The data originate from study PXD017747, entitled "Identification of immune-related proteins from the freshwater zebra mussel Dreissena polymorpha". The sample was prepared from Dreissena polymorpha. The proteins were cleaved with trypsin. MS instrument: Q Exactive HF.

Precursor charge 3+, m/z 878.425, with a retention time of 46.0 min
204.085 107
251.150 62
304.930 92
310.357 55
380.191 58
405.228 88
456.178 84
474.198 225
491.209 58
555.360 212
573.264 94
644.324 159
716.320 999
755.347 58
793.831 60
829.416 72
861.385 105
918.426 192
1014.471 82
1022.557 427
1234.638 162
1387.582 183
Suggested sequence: VSVIRPGPTDPDGPC[+57.0215]ANAIPQDDNK (prob. 0.90)
Share of listed intensity explained: 51%; Bonds covered: 5 of 24; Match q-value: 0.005; Taxon: Dreissena polymorpha; Precursor neutral mass: 2632.253 Da; Residues the ladder does not order: V1-R5, P6-D10, P11-D12, G13-I19, P20-Q21, D22-K25
Peak assignments: 491.209 -> y4, 716.320 -> y6, 555.360 -> b5, 1022.557 -> b10, 1234.638 -> b12